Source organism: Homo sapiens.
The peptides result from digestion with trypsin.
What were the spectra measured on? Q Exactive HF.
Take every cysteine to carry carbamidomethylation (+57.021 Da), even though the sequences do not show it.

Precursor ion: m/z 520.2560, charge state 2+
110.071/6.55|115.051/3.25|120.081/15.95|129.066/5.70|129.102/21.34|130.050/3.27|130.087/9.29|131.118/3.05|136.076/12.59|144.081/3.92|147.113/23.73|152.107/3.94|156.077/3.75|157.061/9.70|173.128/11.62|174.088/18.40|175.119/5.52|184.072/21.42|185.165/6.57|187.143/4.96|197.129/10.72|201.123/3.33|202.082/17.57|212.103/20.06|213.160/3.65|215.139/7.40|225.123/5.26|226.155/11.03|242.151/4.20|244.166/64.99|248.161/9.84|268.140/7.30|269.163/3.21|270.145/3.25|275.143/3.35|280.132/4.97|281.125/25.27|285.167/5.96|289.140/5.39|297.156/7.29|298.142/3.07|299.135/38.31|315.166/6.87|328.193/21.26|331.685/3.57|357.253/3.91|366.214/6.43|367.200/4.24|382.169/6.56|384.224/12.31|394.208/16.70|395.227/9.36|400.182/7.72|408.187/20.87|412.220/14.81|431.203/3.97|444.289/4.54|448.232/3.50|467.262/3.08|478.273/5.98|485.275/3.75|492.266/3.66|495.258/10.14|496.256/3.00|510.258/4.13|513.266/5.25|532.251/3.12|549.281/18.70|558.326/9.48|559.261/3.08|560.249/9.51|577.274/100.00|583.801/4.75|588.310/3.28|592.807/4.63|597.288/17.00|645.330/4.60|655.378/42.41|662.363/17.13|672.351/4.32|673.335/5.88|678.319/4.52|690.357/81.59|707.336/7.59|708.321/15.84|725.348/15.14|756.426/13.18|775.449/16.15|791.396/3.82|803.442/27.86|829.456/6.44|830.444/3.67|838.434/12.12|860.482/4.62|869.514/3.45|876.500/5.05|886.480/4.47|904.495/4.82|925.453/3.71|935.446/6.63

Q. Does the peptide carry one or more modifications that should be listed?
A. No.

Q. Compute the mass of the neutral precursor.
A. It comes to 1038.497 Da, via (m/z − 1.00728) × 2.

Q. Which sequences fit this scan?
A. NSLQSDFTK (secure)

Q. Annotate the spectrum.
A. 120.081 [imm F], 129.102 [y1-H2O], 130.087 [y1-NH3], 147.113 [y1], 174.088 [a2], 184.072 [b2-H2O], 202.082 [b2], 248.161 [y2], 297.156 [b3-H2O], 298.142 [b3-NH3], 315.166 [b3], 395.227 [y3], 510.258 [y4], 597.288 [y5], 707.336 [y6-H2O], 708.321 [y6-NH3], 725.348 [y6], 838.434 [y7]

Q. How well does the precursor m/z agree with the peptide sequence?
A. From the calculated m/z, 520.2564, an error of -0.7 ppm follows.

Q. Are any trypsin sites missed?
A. The peptide contains none.

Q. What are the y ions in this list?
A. y1, y2, y3, y4, y5, y6 and y7.